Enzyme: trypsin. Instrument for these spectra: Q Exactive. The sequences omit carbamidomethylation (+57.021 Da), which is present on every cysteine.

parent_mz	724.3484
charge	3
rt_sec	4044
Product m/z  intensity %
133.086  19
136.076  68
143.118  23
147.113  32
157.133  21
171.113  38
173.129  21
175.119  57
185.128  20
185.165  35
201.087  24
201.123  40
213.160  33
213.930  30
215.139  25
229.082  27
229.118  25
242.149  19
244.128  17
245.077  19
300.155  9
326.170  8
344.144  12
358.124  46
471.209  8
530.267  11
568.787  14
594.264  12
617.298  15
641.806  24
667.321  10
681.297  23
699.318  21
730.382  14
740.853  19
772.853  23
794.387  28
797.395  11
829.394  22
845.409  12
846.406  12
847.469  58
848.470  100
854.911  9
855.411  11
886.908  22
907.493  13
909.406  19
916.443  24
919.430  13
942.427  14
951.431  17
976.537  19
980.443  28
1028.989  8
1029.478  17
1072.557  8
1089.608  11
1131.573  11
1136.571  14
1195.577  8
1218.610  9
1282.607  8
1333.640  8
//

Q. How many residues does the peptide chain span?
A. It contains 21 residues.

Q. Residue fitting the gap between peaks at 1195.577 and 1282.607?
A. It works out to 87.030, which fits serine (S) (residue mass 87.032).

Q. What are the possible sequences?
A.
1. LGVQ(+0.98)DLFN(+0.98)SSKADLSGM(+15.99)SGAR 0.95

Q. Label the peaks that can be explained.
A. a2 = 143.118, b2 = 171.113, y1 = 175.119, internal-ADL = 300.155, internal-VQ(+0.98)D = 344.144, y6-CH4SO = 530.267, y6 = 594.264, y7-CH4SO = 617.298, y13²⁺ = 641.806, y14-CH4SO²⁺ = 667.321, y7 = 681.297, y14²⁺ = 699.318, y8-CH4SO = 730.382, y15-CH4SO²⁺ = 740.853, y15²⁺ = 772.853, y8 = 794.387, y16-CH4SO²⁺ = 797.395, y16²⁺ = 829.394, y9-CH4SO = 845.409, y9-CH4SO M+1 = 846.406, y17-CH4SO²⁺ = 854.911, y17-CH4SO²⁺ M+1 = 855.411, y17²⁺ = 886.908, y9 = 909.406, y10-CH4SO = 916.443, y18-CH4SO²⁺ = 919.430, y18-H2O²⁺ = 942.427, y18²⁺ = 951.431, y10 = 980.443, y20²⁺ = 1029.478, y12-CH4SO = 1131.573, y12 = 1195.577, y13-CH4SO = 1218.610, y13 = 1282.607, y14-CH4SO = 1333.640

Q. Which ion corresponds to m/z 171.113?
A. The signal at m/z 171.113 is annotated b2: the first 2 residues (LG), charge 1+.

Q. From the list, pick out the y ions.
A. y1, y6, y7, y8, y9, y10, y12, y13, y14, y15, y16, y17, y18 and y20.